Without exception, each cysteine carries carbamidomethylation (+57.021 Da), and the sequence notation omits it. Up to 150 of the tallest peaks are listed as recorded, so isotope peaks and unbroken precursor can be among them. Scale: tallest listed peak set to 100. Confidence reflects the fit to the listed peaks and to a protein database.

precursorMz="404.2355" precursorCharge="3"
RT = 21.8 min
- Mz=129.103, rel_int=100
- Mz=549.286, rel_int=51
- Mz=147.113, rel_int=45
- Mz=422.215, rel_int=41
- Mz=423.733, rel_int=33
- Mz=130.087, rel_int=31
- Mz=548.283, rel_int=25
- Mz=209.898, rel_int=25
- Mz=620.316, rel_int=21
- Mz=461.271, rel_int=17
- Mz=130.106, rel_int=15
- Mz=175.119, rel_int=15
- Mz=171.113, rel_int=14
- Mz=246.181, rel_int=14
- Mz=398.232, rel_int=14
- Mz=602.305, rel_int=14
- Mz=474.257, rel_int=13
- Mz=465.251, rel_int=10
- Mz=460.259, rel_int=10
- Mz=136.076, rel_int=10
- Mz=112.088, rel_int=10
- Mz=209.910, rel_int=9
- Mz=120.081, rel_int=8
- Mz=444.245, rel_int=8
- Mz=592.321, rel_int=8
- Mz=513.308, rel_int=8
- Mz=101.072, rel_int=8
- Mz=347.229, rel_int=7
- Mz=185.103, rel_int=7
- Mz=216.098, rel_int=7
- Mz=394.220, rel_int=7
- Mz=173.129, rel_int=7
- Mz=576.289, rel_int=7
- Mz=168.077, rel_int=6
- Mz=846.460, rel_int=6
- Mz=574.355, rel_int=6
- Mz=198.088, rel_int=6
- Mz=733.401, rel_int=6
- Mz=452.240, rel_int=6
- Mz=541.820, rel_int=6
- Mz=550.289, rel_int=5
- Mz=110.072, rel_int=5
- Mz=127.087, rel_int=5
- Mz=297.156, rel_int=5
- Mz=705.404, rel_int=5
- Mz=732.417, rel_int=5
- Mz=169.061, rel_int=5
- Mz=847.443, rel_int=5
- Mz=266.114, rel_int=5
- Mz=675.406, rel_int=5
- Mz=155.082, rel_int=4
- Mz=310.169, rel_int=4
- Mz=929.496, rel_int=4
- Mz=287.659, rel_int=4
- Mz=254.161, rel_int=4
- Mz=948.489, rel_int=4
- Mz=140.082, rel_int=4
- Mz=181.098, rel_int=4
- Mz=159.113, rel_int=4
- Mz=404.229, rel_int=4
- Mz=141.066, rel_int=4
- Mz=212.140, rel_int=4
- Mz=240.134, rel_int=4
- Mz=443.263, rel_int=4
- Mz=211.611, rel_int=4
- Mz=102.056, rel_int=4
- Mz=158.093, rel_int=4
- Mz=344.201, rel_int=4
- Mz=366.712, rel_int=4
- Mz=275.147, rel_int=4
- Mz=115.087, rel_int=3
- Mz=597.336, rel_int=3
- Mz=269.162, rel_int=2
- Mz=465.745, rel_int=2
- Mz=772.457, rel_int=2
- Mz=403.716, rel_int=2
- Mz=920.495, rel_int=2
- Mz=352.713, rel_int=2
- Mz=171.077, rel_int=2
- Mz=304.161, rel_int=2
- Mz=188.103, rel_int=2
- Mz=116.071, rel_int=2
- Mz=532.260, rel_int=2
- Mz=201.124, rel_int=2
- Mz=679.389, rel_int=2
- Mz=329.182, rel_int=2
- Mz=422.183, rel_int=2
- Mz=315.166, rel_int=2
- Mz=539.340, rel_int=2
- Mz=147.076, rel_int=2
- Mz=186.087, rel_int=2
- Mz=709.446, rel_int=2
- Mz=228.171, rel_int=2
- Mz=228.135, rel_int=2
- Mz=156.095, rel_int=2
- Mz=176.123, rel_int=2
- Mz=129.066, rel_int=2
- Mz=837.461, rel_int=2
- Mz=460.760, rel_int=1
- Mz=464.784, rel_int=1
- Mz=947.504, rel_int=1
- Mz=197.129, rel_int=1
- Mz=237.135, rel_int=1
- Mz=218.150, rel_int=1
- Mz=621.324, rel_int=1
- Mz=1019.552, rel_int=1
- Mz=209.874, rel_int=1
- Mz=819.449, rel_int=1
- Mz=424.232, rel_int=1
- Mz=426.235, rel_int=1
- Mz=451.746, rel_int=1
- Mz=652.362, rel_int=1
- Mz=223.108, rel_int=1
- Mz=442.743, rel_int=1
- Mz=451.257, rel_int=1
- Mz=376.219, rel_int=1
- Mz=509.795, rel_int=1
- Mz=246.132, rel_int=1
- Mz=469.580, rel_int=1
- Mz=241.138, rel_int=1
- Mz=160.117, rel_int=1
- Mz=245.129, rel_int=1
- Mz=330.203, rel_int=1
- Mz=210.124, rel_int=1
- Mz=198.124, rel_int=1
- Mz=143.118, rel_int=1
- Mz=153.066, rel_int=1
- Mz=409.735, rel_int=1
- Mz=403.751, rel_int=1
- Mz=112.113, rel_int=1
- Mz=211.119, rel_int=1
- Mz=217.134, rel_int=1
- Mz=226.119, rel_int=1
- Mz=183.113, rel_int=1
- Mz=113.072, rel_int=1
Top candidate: QGPRPTLNTVK
Reliability: 99%
Other candidates: none
Elemental formula: C52H91N17O16; Calculated monoisotopic mass: 1209.6830 Da; Precursor error: +1.4 ppm; Explained intensity: 59%; Bonds covered: 10 of 10; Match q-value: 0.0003; Taxon: Macrostomum lignano
Labelled peaks: y1-H2O = 129.103, y1 = 147.113, b4-NH3 = 422.215, b8-H2O 2+ = 423.733, y1-NH3 = 130.087, b6-NH3 = 620.316, y4 = 461.271, y1-H2O 13C = 130.106, y2 = 246.181, prec-H2O 3+ = 398.232, b9-H2O 2+ = 474.257, immonium R-NH3 = 112.088, y4-NH3 = 444.245, y9 2+ = 513.308, a1 = 101.072, y3 = 347.229, internal NT = 216.098, internal TV-CO = 173.129, b2-H2O = 168.077, b8-H2O = 846.460, y5 = 574.355, internal NT-H2O = 198.088, b7-NH3 = 733.401, y10 2+ = 541.820, internal GP-CO = 127.087, internal NTV-H2O = 297.156, b7-H2O = 732.417, b2-NH3 = 169.061, b8-NH3 = 847.443, b3-NH3 = 266.114, y6 = 675.406, internal GP = 155.082, b6-H2O 2+ = 310.169, internal PR = 254.161, b9-NH3 = 948.489, y4-H2O = 443.263, b4-NH3 2+ = 211.611, a2 = 158.093, b7-H2O 2+ = 366.712, y7 = 772.457, internal NT-CO = 188.103, internal TV = 201.124, internal PRPTLN = 679.389, internal TLN = 329.182, internal NTV = 315.166, b2 = 186.087, y2-H2O = 228.171, internal LN = 228.135, y8 2+ = 464.784, b9-H2O = 947.504, b6-NH3 13C = 621.324, b8-H2O 2+ 13C = 424.232, internal PTLN = 426.235, y3-NH3 = 330.203, b4-H2O 2+ = 211.119, internal TV-H2O = 183.113

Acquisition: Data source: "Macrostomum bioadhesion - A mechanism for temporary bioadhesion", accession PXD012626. Source organism: Macrostomum lignano. Sample details: strain: DV1; material: tail tissue; extract: deglycosylated. Proteins were proteolysed with trypsin. Recorded with HCD fragmentation (instrument: Q Exactive).